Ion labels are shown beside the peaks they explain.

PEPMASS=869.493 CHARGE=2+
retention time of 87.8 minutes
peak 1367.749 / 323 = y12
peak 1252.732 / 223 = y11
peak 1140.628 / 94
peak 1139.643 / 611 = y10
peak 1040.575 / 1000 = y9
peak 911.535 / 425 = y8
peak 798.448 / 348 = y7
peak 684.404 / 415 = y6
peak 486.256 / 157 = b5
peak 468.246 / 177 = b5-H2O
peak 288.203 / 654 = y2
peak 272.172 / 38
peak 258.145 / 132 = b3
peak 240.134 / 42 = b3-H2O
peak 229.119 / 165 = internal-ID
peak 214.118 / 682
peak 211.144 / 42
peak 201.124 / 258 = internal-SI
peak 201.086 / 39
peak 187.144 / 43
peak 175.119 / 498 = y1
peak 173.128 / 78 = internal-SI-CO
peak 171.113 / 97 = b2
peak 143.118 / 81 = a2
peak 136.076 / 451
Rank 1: LGSIDLVEINPALDIR
ID confidence: firm
Modifications: none
Elemental formula: C77H132N20O25
Calculated mass: 1736.9672 Da
Intensity explained: 80%
Cleavages seen: 11 of 15
Neutral mass: 1736.971 Da
Stretches of unproven order: L1-G2, P11-D14

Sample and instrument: Digestion enzyme: trypsin. The spectra were recorded on Q Exactive.